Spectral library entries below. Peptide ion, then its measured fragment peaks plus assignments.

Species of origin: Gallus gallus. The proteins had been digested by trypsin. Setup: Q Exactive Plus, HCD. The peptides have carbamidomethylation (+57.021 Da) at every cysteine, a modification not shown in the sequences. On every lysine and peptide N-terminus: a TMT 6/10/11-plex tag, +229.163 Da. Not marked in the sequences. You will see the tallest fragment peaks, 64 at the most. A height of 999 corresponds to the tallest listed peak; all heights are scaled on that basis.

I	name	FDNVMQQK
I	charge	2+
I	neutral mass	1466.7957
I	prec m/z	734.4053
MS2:
mz=102.056; y=45
mz=110.071; y=63
mz=136.075; y=39
mz=175.118; y=47
mz=175.156; y=62
mz=176.160; y=77
mz=188.160; y=108
mz=217.851; y=34
mz=229.166; y=64
mz=230.170; y=999; ion=intact tag
mz=248.181; y=95
mz=258.107; y=36
mz=284.123; y=65
mz=349.244; y=115; ion=a1+
mz=355.161; y=41
mz=360.208; y=123
mz=367.233; y=36
mz=376.276; y=380; ion=y1+
mz=377.238; y=126; ion=b1+
mz=420.287; y=37
mz=459.278; y=129
mz=463.307; y=44
mz=473.330; y=50
mz=489.253; y=44
mz=492.265; y=470; ion=b2+
mz=504.331; y=194; ion=y2+
mz=560.362; y=46
mz=572.358; y=138
mz=575.285; y=34
mz=578.314; y=39; ion=a3+
mz=593.815; y=45
mz=606.306; y=258; ion=b3+
mz=615.362; y=48; ion=y3-NH3+
mz=632.397; y=215; ion=y3+
mz=647.391; y=34
mz=677.379; y=166; ion=a4+
mz=702.396; y=61
mz=704.380; y=51
mz=705.377; y=254; ion=b4+
mz=713.376; y=50
mz=725.397; y=127; ion=prec-H2O++
mz=725.889; y=264; ion=prec-NH3++
mz=758.387; y=40
mz=763.431; y=304; ion=y4+
mz=775.420; y=60
mz=836.413; y=156; ion=b5+
mz=853.441; y=47
mz=862.493; y=39; ion=y5+
mz=864.420; y=37
mz=872.475; y=38
mz=935.447; y=35
mz=937.473; y=36
mz=958.509; y=71
mz=964.467; y=159; ion=b6+
mz=976.541; y=298; ion=y6+
mz=1091.566; y=172; ion=y7+
mz=1092.548; y=128; ion=b7+
mz=1110.538; y=101
mz=1153.547; y=37
mz=1238.634; y=88
mz=1292.652; y=63
mz=1293.649; y=89
mz=1309.672; y=449
mz=1310.679; y=637
Posterior probability: 99%

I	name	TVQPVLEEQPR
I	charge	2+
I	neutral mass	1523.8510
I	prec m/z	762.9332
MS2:
mz=110.071; y=602
mz=136.076; y=709
mz=158.092; y=127; ion=y1-NH3+
mz=175.118; y=264; ion=y1+
mz=176.160; y=141
mz=225.097; y=89
mz=230.170; y=999; ion=intact tag
mz=248.181; y=204
mz=255.146; y=278; ion=y2-NH3+
mz=272.172; y=102; ion=y2+
mz=303.222; y=95; ion=a1+
mz=331.217; y=323; ion=b1+
mz=376.276; y=309
mz=400.230; y=99; ion=y3+
mz=402.291; y=112; ion=a2+
mz=415.283; y=86
mz=430.284; y=285; ion=b2+
mz=476.778; y=84
mz=485.780; y=116
mz=489.361; y=165
mz=497.293; y=118
mz=529.271; y=132; ion=y4+
mz=529.338; y=312
mz=539.261; y=86
mz=558.344; y=482; ion=b3+
mz=593.854; y=102
mz=618.401; y=178
mz=658.391; y=268
mz=658.884; y=154
mz=676.869; y=84
mz=709.362; y=247
mz=712.911; y=107
mz=726.908; y=195
mz=730.392; y=111
mz=741.070; y=238
mz=741.414; y=278
mz=741.741; y=147
mz=746.458; y=158
mz=753.922; y=123; ion=prec-H2O++
mz=754.449; y=131
mz=756.432; y=106
mz=756.766; y=151
mz=771.403; y=115; ion=y6+
mz=798.446; y=87
mz=818.427; y=88
mz=833.492; y=328
mz=921.431; y=153
mz=922.446; y=150
mz=967.513; y=601; ion=y8+
mz=968.530; y=93
mz=996.597; y=126; ion=b7+
mz=1032.538; y=148
mz=1056.581; y=93
mz=1057.661; y=150
mz=1064.580; y=196
mz=1065.088; y=289
mz=1078.543; y=95; ion=y9-NH3+
mz=1095.568; y=142; ion=y9+
mz=1125.637; y=152; ion=b8+
mz=1194.635; y=242; ion=y10+
mz=1228.634; y=124
mz=1315.738; y=115
mz=1366.735; y=267
mz=1368.735; y=316
Posterior probability: 99%

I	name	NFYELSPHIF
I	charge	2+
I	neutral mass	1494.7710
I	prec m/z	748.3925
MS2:
mz=102.055; y=114; ion=imm(E)
mz=110.071; y=450; ion=imm(H)
mz=116.071; y=60
mz=120.081; y=167; ion=imm(F)
mz=136.075; y=185; ion=imm(Y)
mz=166.061; y=127
mz=175.118; y=125
mz=183.113; y=91
mz=188.159; y=61
mz=200.127; y=328
mz=207.124; y=615; ion=internal-PH-CO
mz=213.086; y=100
mz=225.122; y=62
mz=228.122; y=231
mz=230.169; y=687; ion=intact tag
mz=232.139; y=88
mz=235.119; y=527; ion=internal-PH
mz=241.117; y=87
mz=248.180; y=76
mz=251.151; y=88; ion=internal-HI
mz=315.257; y=84
mz=327.674; y=109
mz=343.253; y=130
mz=344.212; y=145; ion=b1+
mz=348.201; y=95; ion=internal-PHI
mz=357.165; y=89
mz=376.275; y=482
mz=392.195; y=80
mz=416.227; y=65; ion=y3+
mz=426.187; y=158
mz=447.311; y=85
mz=448.733; y=66
mz=463.299; y=62
mz=473.329; y=89
mz=483.247; y=273
mz=491.285; y=233; ion=b2+
mz=492.256; y=136
mz=513.278; y=124; ion=y4+
mz=522.304; y=58
mz=539.327; y=254
mz=587.270; y=63
mz=588.354; y=131
mz=595.310; y=147
mz=609.313; y=284; ion=b8++
mz=654.343; y=377; ion=b3+
mz=689.401; y=99
mz=702.384; y=181
mz=716.358; y=73
mz=725.924; y=59
mz=729.424; y=60
mz=755.397; y=89
mz=783.385; y=931; ion=b4+
mz=896.467; y=450; ion=b5+
mz=904.446; y=69
mz=914.541; y=121
mz=955.491; y=78
mz=964.489; y=81
mz=965.490; y=568; ion=b6-H2O+
mz=966.475; y=117; ion=b6-NH3+
mz=983.502; y=999; ion=b6+
mz=1013.478; y=87
mz=1126.550; y=77
mz=1152.631; y=179
mz=1337.709; y=59
Posterior probability: 99%